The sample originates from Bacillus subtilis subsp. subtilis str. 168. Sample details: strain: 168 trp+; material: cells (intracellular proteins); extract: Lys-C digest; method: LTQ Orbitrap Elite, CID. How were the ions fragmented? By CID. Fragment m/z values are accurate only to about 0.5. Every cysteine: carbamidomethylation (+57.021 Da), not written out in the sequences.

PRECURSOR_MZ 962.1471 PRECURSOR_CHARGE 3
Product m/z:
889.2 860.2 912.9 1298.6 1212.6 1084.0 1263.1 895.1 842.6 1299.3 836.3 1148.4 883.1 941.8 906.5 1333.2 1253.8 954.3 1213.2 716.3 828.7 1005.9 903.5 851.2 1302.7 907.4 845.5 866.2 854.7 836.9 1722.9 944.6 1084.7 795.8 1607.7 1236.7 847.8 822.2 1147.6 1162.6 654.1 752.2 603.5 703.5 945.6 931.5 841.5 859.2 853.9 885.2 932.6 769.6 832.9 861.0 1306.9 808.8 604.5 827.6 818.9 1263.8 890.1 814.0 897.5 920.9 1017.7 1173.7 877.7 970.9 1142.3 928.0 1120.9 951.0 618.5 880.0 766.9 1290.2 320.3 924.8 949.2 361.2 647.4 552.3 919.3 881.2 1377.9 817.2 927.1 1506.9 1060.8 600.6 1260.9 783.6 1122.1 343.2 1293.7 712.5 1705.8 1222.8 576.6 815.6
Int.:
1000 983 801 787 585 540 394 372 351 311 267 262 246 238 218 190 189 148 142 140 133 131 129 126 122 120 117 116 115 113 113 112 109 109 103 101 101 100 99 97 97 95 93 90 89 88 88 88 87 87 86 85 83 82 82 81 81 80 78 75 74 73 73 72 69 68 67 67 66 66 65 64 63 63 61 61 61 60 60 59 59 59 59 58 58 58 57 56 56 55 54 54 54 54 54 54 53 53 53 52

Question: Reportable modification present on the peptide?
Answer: No reportable modification.

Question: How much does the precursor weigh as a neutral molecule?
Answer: Result 2883.419 Da; calc: (m/z − 1.00728) × 3.

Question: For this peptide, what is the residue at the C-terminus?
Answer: Leucine or isoleucine [L/I].

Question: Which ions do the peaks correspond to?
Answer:
361.2,y4
883.1,y17^2
1060.8,y20^2 +ELL
618.5,b11^2
654.1,b12^2 +A
752.2,b14^2 +PV
795.8,b15^2 +S
941.8,b17^2 +YE
1005.9,b19^2 +AG
1084.0,b20^2 +R
1147.6,b21^2 +Q
1212.6,b22^2 +E
1263.1,b23^2 +T
1298.6,b24^2 +A
895.1,b25^3 +S
343.2,y4-H2O
1253.8,b23-H2O^2

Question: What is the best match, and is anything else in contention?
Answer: LIGHSEQELLDAPVSYEAGRQETASAL - probable, 95%

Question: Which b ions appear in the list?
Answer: b11, b12, b14, b15, b17, b19, b20, b21, b22, b23, b24 and b25.